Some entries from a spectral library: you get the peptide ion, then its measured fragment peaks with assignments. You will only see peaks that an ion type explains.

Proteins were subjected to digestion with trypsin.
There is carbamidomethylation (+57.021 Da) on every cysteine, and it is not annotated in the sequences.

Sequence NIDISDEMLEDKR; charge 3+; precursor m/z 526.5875
102.055(0.07) immonium E
104.053(0.12) immonium M
175.119(0.28) y1
200.139(1.00) a2
211.107(0.08) b2-NH3
228.134(0.20) b2
303.213(0.60) y2
316.149(0.07) int DIS
332.108(0.12) int SDE
343.161(0.06) b3
396.206(0.03) y6^2
418.239(0.11) y3
451.722(0.06) y7-H2O^2
460.728(0.03) y7^2
463.148(0.03) int SDEM
547.281(0.24) y4
561.757(0.26) y9^2
618.301(0.06) y10^2
660.366(0.32) y5
675.811(0.08) y11^2
791.404(0.24) y6
920.447(0.15) y7
1035.475(0.15) y8
1104.494(0.05) y9-H2O
1122.505(0.39) y9
Estimated probability: 99%

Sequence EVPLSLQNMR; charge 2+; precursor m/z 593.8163
102.055(0.02) a1
175.119(0.08) y1
183.149(0.51) int PL-CO
201.123(0.38) a2
211.108(0.02) b2-H2O
211.144(0.22) int PL
229.118(0.06) b2
298.176(0.08) a3
306.159(0.01) y2
308.160(0.02) b3-H2O
411.259(0.01) int PLSL
420.201(0.06) y3
470.754(0.08) y8-H2O^2
479.759(0.28) y8^2
539.318(0.02) int PLSLQ
548.259(0.12) y4
661.342(0.16) y5
731.352(0.02) y6-NH3
748.375(1.00) y6
843.448(0.02) y7-H2O
861.459(0.30) y7
958.512(0.38) y8
Estimated probability: 99%

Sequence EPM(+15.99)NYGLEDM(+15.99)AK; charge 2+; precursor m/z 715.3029
129.102(0.23) y1-H2O
130.086(0.14) y1-NH3
136.075(0.03) immonium Y
147.113(0.20) y1
199.107(0.04) a2
200.139(0.03) y2-H2O
209.092(0.10) b2-H2O
218.149(0.18) y2
234.090(0.14) int M(+15.99)N-CO
262.085(0.23) int M(+15.99)N
301.187(0.05) y3-CH4SO
356.127(0.42) b3-H2O
365.184(0.26) y3
416.213(0.15) y4-CH4SO
425.148(0.42) int M(+15.99)NY
470.169(0.28) b4-H2O
480.210(0.25) y4
488.177(0.03) b4
545.255(0.14) y5-CH4SO
591.244(0.10) y5-H2O
609.254(0.30) y5
618.781(0.04) y11-CH4SO^2
633.232(0.34) b5-H2O
650.779(0.10) y11^2
658.340(0.16) y6-CH4SO
690.253(0.06) b6-H2O
722.335(0.18) y6
761.352(0.05) y7-H2O
779.358(1.00) y7
878.424(0.22) y8-CH4SO
942.420(0.26) y8
992.463(0.13) y9-CH4SO
1056.459(0.16) y9
Estimated probability: 99%

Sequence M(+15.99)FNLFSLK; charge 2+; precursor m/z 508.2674
120.081(1.00) immonium F
129.102(0.57) y1-H2O
130.086(0.59) y1-NH3
147.112(0.83) y1
260.197(0.30) y2
267.116(0.60) a2
295.111(0.14) b2
345.155(0.17) b3-CH4SO
347.228(0.71) y3
409.152(0.10) b3
476.268(0.17) p-CH4SO^2
494.295(0.49) y4
607.379(0.12) y5
721.423(0.34) y6
868.493(0.13) y7
Estimated probability: 99%